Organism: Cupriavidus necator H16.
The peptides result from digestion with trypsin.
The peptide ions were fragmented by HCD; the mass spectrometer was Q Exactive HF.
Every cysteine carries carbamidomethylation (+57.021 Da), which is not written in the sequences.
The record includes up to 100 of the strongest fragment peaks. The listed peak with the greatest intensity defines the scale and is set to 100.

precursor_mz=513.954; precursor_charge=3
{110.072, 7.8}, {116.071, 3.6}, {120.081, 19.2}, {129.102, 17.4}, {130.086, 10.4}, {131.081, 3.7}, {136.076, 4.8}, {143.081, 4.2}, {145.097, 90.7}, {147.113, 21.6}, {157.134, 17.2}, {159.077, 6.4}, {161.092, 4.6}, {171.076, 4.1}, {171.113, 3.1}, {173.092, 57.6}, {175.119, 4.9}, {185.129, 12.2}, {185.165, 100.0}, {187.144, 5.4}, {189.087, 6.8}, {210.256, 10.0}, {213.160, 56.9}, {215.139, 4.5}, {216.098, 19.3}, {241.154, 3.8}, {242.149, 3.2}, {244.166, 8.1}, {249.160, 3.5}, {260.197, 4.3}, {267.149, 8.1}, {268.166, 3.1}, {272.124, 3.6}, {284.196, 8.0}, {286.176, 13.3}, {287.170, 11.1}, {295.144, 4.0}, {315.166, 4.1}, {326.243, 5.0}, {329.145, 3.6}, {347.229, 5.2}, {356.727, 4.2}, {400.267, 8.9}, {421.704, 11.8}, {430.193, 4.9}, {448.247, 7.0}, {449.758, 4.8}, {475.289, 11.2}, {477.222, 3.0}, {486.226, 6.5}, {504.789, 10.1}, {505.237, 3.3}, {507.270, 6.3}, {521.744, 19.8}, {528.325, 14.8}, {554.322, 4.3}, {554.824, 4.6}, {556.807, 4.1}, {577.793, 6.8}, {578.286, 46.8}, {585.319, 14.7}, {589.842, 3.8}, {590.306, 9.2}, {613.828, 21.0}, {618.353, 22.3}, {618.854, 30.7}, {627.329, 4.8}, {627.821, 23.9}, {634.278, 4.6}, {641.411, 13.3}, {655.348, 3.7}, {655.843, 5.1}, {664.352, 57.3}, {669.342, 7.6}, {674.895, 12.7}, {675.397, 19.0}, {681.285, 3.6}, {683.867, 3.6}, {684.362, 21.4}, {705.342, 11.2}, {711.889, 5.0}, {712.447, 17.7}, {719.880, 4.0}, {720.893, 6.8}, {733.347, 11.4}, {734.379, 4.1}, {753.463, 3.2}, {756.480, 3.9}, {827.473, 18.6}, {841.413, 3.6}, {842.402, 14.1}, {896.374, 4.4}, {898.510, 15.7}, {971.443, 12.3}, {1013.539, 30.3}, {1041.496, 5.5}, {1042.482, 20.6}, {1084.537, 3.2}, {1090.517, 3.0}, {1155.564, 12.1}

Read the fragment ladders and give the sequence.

The precursor sits at m/z 513.954 with charge 3+, so the neutral mass is 1538.840 Da.

Beginning at water plus a proton (19.018), read the y ions from the C-terminus:
y1 147.113: +128.095 = K
y2 244.166: +97.053 = P
y3 400.267: +156.101 = R
y4 528.325: +128.058 = Q
y5 641.411: +113.086 = L/I
y6 712.447: +71.036 = A
y7 827.473: +115.026 = a gap consistent with D
y8 898.510: +71.037 = A
y9 1013.539: +115.029 = D
The gap from the last y ion to the whole peptide (MH+) is 526.31, which corresponds to a stretch that the mass alone does not identify

So far the sequence reads [gap 526.31]DA[gap 115.026]ALQRPK, with masses in place of the unread parts. L is written for L/I.

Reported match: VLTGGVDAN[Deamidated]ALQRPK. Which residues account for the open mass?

The gap of 526.31 is VLTGGV, calculated 526.311.
The gap of 115.026 is N[Deamidated], calculated 115.027.
Whole peptide: calculated 1538.842 Da, measured 1538.840.

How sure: 99%
Peak labels: 147.113 [y1+] | 244.166 [y2+] | 400.267 [y3+] | 528.325 [y4+] | 641.411 [y5+] | 712.447 [y6+] | 356.727 [y6++] | 827.473 [y7+] | 898.510 [y8+] | 449.758 [y8++] | 1013.539 [y9+] | 507.270 [y9++] | 556.807 [y10++] | 585.319 [y11++] | 613.828 [y12++] | 664.352 [y13++] | 720.893 [y14++] | 213.160 [b2+] | 129.102 [y1-H2O+] | 130.086 [y1-NH3+] | 655.348 [y13-H2O++] | 655.843 [y13-NH3++] | 711.889 [y14-H2O++] | 185.165 [a2+] | 216.098 [int. TGG] | 272.124 [int. GVD] | 315.166 [int. TGGV] | 329.145 [int. GGVD]